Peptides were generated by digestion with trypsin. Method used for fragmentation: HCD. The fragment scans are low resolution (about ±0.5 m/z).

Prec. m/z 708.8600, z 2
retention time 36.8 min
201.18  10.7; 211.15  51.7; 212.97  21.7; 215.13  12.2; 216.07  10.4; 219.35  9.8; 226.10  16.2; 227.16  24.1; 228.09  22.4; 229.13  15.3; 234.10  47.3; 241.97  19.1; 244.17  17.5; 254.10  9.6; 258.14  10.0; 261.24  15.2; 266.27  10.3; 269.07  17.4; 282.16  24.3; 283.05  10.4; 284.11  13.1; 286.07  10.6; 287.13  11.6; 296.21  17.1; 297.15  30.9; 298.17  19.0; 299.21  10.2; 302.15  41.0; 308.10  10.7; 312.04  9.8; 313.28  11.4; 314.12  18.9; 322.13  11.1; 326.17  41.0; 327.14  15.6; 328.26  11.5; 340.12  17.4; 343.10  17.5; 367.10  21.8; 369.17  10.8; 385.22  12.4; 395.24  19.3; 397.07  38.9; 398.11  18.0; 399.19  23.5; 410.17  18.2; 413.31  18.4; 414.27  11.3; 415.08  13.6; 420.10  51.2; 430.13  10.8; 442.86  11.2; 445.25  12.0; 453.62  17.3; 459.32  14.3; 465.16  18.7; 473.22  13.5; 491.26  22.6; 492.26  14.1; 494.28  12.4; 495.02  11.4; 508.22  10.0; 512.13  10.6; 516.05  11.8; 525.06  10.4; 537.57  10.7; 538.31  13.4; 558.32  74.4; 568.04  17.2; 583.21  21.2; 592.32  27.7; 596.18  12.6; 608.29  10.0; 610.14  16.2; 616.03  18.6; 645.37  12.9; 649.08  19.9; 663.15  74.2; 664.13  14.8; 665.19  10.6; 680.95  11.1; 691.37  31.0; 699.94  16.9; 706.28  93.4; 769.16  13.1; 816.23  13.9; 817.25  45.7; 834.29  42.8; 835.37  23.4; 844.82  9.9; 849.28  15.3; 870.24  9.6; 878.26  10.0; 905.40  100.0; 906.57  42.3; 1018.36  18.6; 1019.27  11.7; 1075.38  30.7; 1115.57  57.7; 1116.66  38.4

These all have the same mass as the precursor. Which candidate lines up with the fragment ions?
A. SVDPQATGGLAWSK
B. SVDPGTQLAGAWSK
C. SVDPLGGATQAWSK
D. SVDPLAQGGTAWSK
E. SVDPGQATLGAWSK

SVDPLAQGGTAWSK, labeled D. Matched b and y fragment ions: 12 for A, 11 for B, 13 for C, 18 for D and 10 for E.

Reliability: 0.99
Ion assignments: 234.10 -> y2, 420.10 -> y3, 491.26 -> y4, 592.32 -> y5, 706.28 -> y7, 834.29 -> y8, 905.40 -> y9, 1115.57 -> y11, 558.32 -> y11++, 302.15 -> b3, 399.19 -> b4, 583.21 -> b6, 473.22 -> y4-H2O, 284.11 -> b3-H2O, 494.28 -> b5-H2O, 699.94 -> p-H2O++, 835.37 -> y8 isotope, 906.57 -> y9 isotope, 1116.66 -> y11 isotope